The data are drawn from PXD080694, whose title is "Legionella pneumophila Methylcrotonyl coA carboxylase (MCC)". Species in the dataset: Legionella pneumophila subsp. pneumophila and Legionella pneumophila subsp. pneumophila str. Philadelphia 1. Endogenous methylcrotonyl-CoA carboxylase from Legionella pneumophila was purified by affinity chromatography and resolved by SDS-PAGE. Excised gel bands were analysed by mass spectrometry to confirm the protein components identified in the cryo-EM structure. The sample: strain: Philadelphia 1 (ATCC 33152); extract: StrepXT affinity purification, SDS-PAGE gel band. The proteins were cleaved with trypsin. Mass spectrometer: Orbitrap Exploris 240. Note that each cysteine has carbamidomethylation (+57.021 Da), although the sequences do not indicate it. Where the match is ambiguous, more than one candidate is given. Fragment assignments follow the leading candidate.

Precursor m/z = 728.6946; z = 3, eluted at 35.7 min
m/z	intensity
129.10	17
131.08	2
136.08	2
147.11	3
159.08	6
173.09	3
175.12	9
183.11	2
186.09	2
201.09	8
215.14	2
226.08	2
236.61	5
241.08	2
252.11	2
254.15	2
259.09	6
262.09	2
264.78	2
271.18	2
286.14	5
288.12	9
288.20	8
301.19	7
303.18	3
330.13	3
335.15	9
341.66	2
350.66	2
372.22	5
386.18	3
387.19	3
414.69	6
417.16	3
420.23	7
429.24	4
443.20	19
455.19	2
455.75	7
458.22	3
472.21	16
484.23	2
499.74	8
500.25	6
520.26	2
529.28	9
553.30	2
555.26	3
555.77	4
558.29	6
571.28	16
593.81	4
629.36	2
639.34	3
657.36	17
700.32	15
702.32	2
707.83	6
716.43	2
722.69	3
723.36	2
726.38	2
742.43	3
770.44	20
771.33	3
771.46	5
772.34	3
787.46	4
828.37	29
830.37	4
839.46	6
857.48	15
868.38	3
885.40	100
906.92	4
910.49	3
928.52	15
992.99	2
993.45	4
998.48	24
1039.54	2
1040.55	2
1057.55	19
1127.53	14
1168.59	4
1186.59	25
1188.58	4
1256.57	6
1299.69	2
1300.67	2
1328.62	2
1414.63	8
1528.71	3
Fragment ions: 175.12 y1, 335.15 y2, 472.21 y3, 236.61 y3++, 571.28 y4, 286.14 y4++, 700.32 y5, 350.66 y5++, 386.18 y6++, 828.37 y7, 414.69 y7++, 885.40 y8, 443.20 y8++, 998.48 y9, 499.74 y9++, 1127.53 y10, 1256.57 y11, 1414.63 y13, 707.83 y13++, 906.92 y17++, 271.18 b3, 372.22 b4, 429.24 b5, 558.29 b6, 657.36 b7, 770.44 b8, 857.48 b9, 928.52 b10, 1057.55 b11, 529.28 b11++, 1186.59 b12, 593.81 b12++, 1299.69 b13, 455.19 y3-NH3, 341.66 y5-H2O++, 868.38 y8-NH3, 555.26 y10-H2O++, 183.11 b2-NH3, 254.15 b3-NH3, 639.34 b7-H2O, 839.46 b9-H2O, 420.23 b9-H2O++, 910.49 b10-H2O, 455.75 b10-H2O++, 1039.54 b11-H2O, 1168.59 b12-H2O, 629.36 a7, 722.69 parent-H2O+++, 131.08 int TG-CO, 159.08 int TG, 173.09 int AT, 186.09 int GGA, 201.09 int AE, 241.08 int EE-H2O, 259.09 int EE, 288.12 int TGE, 330.13 int AEE, 387.19 int TGEV, 417.16 int SAEE, 555.77 y10-H2O++ isotope, 1040.55 b11-H2O isotope
Sequence: KAATGEVISAEELGGAEVHCR (prob. 99%)
Mods: only the fixed ones; Chemical formula: C90H150N28O33S; Theoretical neutral mass: 2183.0641 Da; Precursor mass error: -1.0 ppm; Explained intensity: 83%; Backbone bonds with an ion: 18 of 20; Species: Legionella pneumophila; Precursor neutral mass: 2183.062 Da